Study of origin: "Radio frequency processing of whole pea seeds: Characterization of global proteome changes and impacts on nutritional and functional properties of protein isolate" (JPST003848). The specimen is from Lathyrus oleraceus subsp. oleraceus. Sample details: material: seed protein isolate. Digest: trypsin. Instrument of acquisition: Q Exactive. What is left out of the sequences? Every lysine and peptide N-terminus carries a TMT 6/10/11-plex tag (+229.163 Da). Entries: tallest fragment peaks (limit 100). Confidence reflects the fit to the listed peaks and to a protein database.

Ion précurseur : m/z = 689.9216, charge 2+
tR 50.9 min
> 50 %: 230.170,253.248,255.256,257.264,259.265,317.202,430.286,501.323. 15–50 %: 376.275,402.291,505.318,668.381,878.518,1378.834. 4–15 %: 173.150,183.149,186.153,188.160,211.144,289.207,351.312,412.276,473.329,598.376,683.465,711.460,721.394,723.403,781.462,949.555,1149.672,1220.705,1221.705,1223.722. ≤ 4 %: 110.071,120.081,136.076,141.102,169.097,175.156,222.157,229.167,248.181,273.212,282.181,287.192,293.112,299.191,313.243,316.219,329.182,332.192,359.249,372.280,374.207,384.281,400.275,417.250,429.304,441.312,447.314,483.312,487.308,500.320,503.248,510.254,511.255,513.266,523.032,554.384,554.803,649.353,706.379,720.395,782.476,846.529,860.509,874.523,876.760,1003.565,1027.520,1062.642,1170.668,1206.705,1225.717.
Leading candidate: SLAPIYEK, almost certain, 99%
Monoisotopic mass: 1377.8273 Da
Explained intensity: 52%
Backbone bonds with an ion: 7 of 7
Protein: protein disulfide-isomerase (KIW84_064444, A0A9D4WBQ9)
Observed mass: 1377.829 Da
Stretches of unproven order: none
Peak labels:
  136.08 Imm-Y
  230.17 whole tag
  282.18 LAP internal
  289.21 a(1)
  317.20 b(1)
  359.25 y(1)-NH3
  374.21 PIY internal
  376.28 y(1)
  402.29 a(2)
  412.28 b(2)-H2O
  430.29 b(2)
  473.33 a(3)
  483.31 b(3)-H2O
  487.31 y(2)-H2O
  501.32 b(3)
  503.25 PIYE internal
  505.32 y(2)
  598.38 b(4)
  668.38 y(3)
  683.47 a(5)
  711.46 b(5)
  781.46 y(4)
  846.53 a(6)
  860.51 y(5)-H2O
  874.52 b(6)
  878.52 y(5)
  949.56 y(6)
  1003.57 b(7)
  1062.64 y(7)
  1378.83 parent